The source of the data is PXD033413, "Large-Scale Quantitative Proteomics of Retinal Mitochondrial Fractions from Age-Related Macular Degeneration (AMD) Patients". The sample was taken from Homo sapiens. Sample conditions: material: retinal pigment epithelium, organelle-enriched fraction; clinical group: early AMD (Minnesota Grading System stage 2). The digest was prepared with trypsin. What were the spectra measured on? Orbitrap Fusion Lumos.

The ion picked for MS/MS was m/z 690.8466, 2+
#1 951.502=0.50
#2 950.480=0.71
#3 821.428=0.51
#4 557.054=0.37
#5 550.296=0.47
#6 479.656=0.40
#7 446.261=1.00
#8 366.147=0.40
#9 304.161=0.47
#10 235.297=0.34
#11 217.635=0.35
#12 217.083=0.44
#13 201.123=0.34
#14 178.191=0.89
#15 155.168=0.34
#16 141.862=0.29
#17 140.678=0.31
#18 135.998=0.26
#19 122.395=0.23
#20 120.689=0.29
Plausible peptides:
1) TDTLEDLFPTTK - 0.90
Molecular formula: C61H97N13O23 | Calculated monoisotopic mass: 1379.6820 Da | Source protein: X-ray repair cross-complementing protein 5 (XRCC5, P13010) | Protein's organism: Homo sapiens | Residues whose order the peaks leave open: T1-D2, T3-L4, D6-F8, P9-K12
Fragment assignments: b_2 = 217.083; y_4 = 446.261; y_7 = 821.428; y_8 = 950.480